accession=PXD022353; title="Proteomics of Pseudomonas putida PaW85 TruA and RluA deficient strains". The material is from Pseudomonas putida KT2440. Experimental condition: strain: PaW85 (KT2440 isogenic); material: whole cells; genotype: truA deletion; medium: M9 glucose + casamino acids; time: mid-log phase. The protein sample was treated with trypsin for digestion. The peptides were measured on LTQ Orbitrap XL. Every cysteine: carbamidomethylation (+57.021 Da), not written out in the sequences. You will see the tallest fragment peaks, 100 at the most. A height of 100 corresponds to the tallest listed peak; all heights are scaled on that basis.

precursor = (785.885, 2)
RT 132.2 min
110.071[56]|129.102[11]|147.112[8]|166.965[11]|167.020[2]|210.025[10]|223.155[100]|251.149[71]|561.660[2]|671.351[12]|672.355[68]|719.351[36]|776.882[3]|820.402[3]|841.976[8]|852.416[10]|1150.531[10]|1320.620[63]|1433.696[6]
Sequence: HIGLSNETPWGTMK, probability 90%
Molecular formula: C69H107N19O21S
Calculated monoisotopic mass: 1569.7610 Da
Cleavages seen: 5 of 13
From protein: Protein tas (tas, Q88N98)
Taxon: Pseudomonas putida
Measured neutral mass: 1569.755 Da
Residues the ladder does not order: G3-E7, P9-M13
Interpreted peaks: immonium H = 110.071, y1-H2O = 129.102, y1 = 147.112, a2 = 223.155, b2 = 251.149, y6 = 719.351, p-H2O++ = 776.882, y7 = 820.402, b8 = 852.416, y12 = 1320.620, y13 = 1433.696